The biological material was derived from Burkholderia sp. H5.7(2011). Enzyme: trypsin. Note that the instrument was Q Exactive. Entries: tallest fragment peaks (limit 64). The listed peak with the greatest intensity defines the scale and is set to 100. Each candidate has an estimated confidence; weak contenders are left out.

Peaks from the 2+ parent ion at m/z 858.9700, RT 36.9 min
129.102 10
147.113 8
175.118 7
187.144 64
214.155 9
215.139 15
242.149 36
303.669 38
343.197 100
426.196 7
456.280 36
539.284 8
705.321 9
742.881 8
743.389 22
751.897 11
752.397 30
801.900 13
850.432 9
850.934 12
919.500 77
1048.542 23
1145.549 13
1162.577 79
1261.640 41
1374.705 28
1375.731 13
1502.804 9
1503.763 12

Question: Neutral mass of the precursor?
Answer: 1715.925 Da. Working: subtract the proton mass 1.00728 from the m/z, then multiply by 2.

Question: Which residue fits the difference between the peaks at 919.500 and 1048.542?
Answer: The spacing comes out at 129.042. That corresponds to glutamate (E), residue mass 129.043.

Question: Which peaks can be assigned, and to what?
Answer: y(1)+ 147.113, y(8)+ 919.500, y(9)+ 1048.542, y(10)+ 1162.577, y(11)+ 1261.640, y(13)+ 1502.804, y(13)++ 751.897, b(2)+ 215.139, b(3)+ 343.197, b(4)+ 456.280, y(1)-H2O+ 129.102, y(10)-NH3+ 1145.549, y(13)-NH3++ 743.389, a(2)+ 187.144, IQ-CO internal 214.155, IQ internal 242.149

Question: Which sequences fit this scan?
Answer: TIQLVNEPGRYGLEK 99%

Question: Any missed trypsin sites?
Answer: Number missed: 1, directly after R10.

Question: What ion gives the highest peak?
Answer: m/z 343.197 = b(3)+; the first 3 residues (TIQ), charge 1+.

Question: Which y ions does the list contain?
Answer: y1, y8, y9, y10, y11 and y13.